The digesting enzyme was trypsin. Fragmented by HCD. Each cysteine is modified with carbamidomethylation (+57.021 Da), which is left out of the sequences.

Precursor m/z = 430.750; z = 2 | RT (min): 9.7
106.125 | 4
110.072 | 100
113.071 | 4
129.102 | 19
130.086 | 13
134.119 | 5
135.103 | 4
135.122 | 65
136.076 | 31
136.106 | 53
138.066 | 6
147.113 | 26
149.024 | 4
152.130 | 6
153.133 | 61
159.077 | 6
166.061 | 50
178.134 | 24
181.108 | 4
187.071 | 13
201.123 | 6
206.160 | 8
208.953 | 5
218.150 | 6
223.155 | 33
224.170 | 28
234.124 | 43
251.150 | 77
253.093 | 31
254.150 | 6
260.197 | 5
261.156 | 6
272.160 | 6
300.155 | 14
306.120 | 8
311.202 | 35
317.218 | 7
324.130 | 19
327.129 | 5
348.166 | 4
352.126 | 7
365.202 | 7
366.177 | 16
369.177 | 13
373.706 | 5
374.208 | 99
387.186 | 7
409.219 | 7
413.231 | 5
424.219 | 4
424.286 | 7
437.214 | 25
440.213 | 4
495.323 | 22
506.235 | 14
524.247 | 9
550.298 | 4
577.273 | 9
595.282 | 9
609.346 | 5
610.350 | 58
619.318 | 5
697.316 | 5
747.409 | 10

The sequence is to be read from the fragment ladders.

Neutral mass 859.485 Da (precursor m/z 430.750, 2+).

y-ion ladder, read starting at the C-terminus, from H2O plus a proton (19.018):
y1 153.133: +134.115 = K(+6.02)
y2 224.170: +71.037 = A
y3 311.202: +87.032 = S
y4 424.286: +113.084 = L/I
y5 495.323: +71.037 = A
y6 610.350: +115.027 = D
y7 747.409: +137.059 = H
Gap from the last y ion to MH+: 113.08 = L/I

b ladder from the N-terminus, baseline proton = 1.007:
b2 251.150: +250.143 = a gap that fits H + L/I (order open)
b3 366.177: +115.027 = D
b4 437.214: +71.037 = A
b5 550.298: +113.084 = L/I
What remains between the final b ion and the whole peptide (MH+, less water)? 292.18 = an unread stretch

LHDALSAK(+6.02), calculated mass 859.486 Da, is the peptide that was matched. Note that the steps do not separate L from I.

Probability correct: 99%
Labelled peaks:
110.072	imm H
135.122	y1-H2O
136.106	y1-NH3
153.133	y1
159.077	int SA
187.071	int DA
201.123	int LS
206.160	y2-H2O
223.155	a2
224.170	y2
251.150	b2
253.093	int HD
254.150	int ALS-H2O
272.160	int ALS
300.155	int DAL
311.202	y3
324.130	int HDA
348.166	b3-H2O
365.202	y7-H2O++
366.177	b3
374.208	y7++
387.186	int DALS
409.219	a4
424.286	y4
437.214	b4
495.323	y5
550.298	b5
610.350	y6
619.318	b6-H2O
747.409	y7